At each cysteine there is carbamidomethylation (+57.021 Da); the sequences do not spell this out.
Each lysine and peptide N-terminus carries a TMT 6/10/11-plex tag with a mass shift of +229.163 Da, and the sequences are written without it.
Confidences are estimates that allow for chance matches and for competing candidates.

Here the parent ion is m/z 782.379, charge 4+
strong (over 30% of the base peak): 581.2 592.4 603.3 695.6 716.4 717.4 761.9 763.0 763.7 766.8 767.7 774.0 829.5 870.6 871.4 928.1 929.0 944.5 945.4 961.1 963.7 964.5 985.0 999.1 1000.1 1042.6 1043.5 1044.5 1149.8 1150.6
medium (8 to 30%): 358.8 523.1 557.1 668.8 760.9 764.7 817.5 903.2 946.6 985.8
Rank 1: TASNIIDVSAADSQGMEQHEYMDRAR selected as M+2 (low)
Measured neutral mass: 3125.487 Da (M+2 peak)
Marked peaks:
- b(4), 603.3
- b(5), 716.4
- b(5)^2, 358.8
- b(6), 829.5
- b(7), 944.5
- b(5) M+1, 717.4
- b(7) M+1, 945.4

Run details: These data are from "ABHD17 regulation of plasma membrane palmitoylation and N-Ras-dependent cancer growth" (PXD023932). This one is from Homo sapiens. Recorded for this sample: strain: OCI-AML3; material: cells. Enzyme: trypsin. Fragmented by CID. The fragment scans are low resolution (about ±0.5 m/z).